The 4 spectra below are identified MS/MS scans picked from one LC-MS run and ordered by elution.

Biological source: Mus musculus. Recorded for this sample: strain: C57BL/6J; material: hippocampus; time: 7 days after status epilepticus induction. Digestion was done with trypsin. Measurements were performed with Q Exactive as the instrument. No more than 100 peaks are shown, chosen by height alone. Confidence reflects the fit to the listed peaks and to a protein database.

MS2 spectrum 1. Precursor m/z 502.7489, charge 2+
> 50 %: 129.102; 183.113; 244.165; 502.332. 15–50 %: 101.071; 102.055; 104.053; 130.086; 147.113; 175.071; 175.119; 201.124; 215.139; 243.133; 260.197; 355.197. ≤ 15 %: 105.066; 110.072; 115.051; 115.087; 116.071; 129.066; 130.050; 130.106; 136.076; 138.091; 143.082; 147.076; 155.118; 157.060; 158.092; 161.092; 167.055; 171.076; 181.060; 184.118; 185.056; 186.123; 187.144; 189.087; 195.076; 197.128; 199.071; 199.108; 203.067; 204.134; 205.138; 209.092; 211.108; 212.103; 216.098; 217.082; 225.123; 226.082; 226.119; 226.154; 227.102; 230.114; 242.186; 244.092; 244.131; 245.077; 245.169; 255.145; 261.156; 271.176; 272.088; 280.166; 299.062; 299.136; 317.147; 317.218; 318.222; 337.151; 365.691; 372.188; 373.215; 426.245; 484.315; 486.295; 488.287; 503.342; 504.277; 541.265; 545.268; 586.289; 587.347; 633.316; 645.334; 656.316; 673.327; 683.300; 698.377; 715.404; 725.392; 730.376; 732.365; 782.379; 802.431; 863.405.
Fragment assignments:
- y1 +K, 147.113
- y2 +P, 244.165
- y3 +E, 373.215
- y4 +L, 486.295
- y5 +T, 587.347
- y6 +Q, 715.404
- y7 +S, 802.431
- b2 +DS, 203.067
- y1-18, 129.102
- y1-17, 130.086
- y2-18, 226.154
- y3-18, 355.197
- y6-17, 698.377
- b2-18, 185.056
- b3-18, 272.088
- a2, 175.071
- internal SQT-18, 299.136
- internal SQT, 317.147
- immonium Q, 101.071
- immonium E, 102.055
- y1-18 isotope, 130.106
- y2 isotope, 245.169
Match: DSSQTLEPK
Probability correct: 0.99
Theoretical neutral mass: 1003.4822 Da
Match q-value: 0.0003

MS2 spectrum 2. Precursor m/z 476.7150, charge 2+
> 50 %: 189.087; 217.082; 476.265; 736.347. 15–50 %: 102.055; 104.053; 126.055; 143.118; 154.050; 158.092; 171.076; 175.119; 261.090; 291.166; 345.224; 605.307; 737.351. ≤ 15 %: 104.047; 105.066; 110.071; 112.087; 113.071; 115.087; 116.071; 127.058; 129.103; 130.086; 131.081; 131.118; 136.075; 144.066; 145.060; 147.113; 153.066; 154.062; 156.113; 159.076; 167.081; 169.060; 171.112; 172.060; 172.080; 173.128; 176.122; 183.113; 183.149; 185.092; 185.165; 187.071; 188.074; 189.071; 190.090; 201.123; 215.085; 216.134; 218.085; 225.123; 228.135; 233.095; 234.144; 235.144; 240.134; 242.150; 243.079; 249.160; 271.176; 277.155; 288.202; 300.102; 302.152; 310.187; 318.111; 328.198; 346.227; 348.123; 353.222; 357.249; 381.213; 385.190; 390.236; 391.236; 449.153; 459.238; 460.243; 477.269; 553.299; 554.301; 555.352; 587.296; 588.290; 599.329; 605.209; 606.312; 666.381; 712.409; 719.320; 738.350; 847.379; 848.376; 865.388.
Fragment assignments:
- y1 +R, 175.119
- y2 +L, 288.202
- y3 +G, 345.224
- y5 +EM, 605.307
- y6 +M, 736.347
- y7 +E, 865.388
- b2 +SE, 217.082
- b3 +M, 348.123
- y1-17, 158.092
- y2-17, 271.176
- y3-17, 328.198
- y4-17, 459.238
- y5-18, 587.296
- y6-17, 719.320
- y7-18, 847.379
- a2, 189.087
- internal GL-28, 143.118
- internal GL, 171.112
- internal EM-28, 233.095
- internal EM-18, 243.079
- internal EM, 261.090
- internal EMG-18, 300.102
- internal MGL, 302.152
- internal EMG, 318.111
- internal MEMG, 449.153
- immonium E, 102.055
- immonium M, 104.053
- immonium R-17, 112.087
- y1 isotope, 176.122
- a2 isotope, 190.090
- b2 isotope, 218.085
- y3 isotope, 346.227
- y4-17 isotope, 460.243
- y5 isotope, 606.312
- y6 isotope, 737.351
- y6 2nd isotope, 738.350
- y7-18 isotope, 848.376
Match: SEMEMGLR
Probability correct: 0.99
Theoretical neutral mass: 951.4154 Da
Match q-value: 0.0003
Apparently also in the isolation window: EGVLYVGSK, 2+, precursor 476.26. Ions: y1 147.113, b2 187.071, y2 234.144, y3 291.166, y4 390.236, y5 553.299, y6 666.381

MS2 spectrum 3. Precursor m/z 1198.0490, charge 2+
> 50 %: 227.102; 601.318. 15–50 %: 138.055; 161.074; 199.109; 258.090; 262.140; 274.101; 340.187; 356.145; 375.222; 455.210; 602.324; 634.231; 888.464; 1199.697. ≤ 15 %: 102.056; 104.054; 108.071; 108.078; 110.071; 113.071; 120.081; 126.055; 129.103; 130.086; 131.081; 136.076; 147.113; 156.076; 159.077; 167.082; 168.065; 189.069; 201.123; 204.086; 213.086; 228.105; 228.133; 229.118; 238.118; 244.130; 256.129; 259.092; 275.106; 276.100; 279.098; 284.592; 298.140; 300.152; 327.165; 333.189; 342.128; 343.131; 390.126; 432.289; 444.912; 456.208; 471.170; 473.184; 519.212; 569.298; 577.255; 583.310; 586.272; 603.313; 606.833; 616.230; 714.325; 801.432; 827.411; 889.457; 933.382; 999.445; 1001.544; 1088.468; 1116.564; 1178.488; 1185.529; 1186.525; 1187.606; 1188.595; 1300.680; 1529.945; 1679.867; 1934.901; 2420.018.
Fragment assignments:
- y1 +K, 147.113
- y2 +D, 262.140
- y3 +I, 375.222
- y5 +PE, 601.318
- y7 +SL, 801.432
- y8 +S, 888.464
- y9 +L, 1001.544
- y10 +D, 1116.564
- y11 +A, 1187.606
- y12 +L, 1300.680
- b2 +GM, 189.069
- b3 +S, 276.100
- y1-18, 129.103
- y1-17, 130.086
- y2-18, 244.130
- y5-18, 583.310
- b3-18, 258.090
- a2, 161.074
- internal SAD, 274.101
- internal DLA, 300.152
- internal LPE, 340.187
- internal DPE, 342.128
- internal PEE, 356.145
- internal PEID, 455.210
- internal DPEE, 471.170
- internal PEEYD, 634.231
- immonium E, 102.056
- immonium M, 104.054
- immonium Y, 136.076
- b3-18 isotope, 259.092
- internal SAD isotope, 275.106
- internal DPE isotope, 343.131
- y5 isotope, 602.324
Match: GMSADPEEYDLADLSSLPEIDK
Probability correct: 0.99
Theoretical neutral mass: 2394.0785 Da
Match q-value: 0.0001

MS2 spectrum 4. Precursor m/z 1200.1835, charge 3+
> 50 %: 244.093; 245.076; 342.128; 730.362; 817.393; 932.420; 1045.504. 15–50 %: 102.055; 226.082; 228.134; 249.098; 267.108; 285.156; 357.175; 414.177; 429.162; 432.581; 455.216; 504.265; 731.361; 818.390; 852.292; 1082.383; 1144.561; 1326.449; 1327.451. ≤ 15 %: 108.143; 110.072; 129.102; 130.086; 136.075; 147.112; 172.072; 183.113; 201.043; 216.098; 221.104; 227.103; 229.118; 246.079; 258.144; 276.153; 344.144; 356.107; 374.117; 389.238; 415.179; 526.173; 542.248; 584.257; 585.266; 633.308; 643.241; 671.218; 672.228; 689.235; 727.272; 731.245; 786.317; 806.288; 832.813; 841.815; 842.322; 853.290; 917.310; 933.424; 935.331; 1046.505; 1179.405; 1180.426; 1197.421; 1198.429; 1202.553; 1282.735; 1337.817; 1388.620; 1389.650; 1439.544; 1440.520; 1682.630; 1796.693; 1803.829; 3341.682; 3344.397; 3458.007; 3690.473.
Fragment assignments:
- y1 +K, 147.112
- y2 +E, 276.153
- y3 +L, 389.238
- y4 +D, 504.265
- y5 +E, 633.308
- y6 +P, 730.362
- y7 +S, 817.393
- y8 +D, 932.420
- y9 +L, 1045.504
- y10 +V, 1144.561
- y12 +DE, 1388.620
- y16, 1803.829
- b2 +EH, 267.108
- b3 +F, 414.177
- b5 +C[Carbamidomethyl]D, 689.235
- b6 +Y, 852.292
- b8 +TE, 1082.383
- b9 +D, 1197.421
- b10 +E, 1326.449
- b11 +L, 1439.544
- b13 +NE, 1682.630
- b13(2+), 841.815
- y1-18, 129.102
- y1-17, 130.086
- y2-18, 258.144
- y6-17(2+), 357.175
- b2-18, 249.098
- b5-18, 671.218
- b7-18, 935.331
- b9-18, 1179.405
- b13-18(2+), 832.813
- a1, 102.055
- internal NG, 172.072
- internal NE-28, 216.098
- internal NE-18, 226.082
- internal PE, 227.103
- internal LN, 228.134
- internal EV, 229.118
- internal NE, 244.093
- internal ED, 245.076
- internal LNG, 285.156
- internal PED, 342.128
- internal DEV, 344.144
- internal EDE-18, 356.107
- internal EDE, 374.117
- internal DSPE, 429.162
- internal PEDL, 455.216
- internal PEDLE, 584.257
- immonium H, 110.072
- immonium Y, 136.075
- internal ED isotope, 246.079
- b3 isotope, 415.179
- y6 isotope, 731.361
- y7 isotope, 818.390
- b13(2+) isotope, 842.322
- b6 isotope, 853.290
- y8 isotope, 933.424
- y9 isotope, 1046.505
- b9 isotope, 1198.429
- b10 isotope, 1327.451
Match: EHFC[Carbamidomethyl]DYTEDELNEILNGMDEVLDSPEDLEK
Probability correct: 0.99
Theoretical neutral mass: 3597.5287 Da
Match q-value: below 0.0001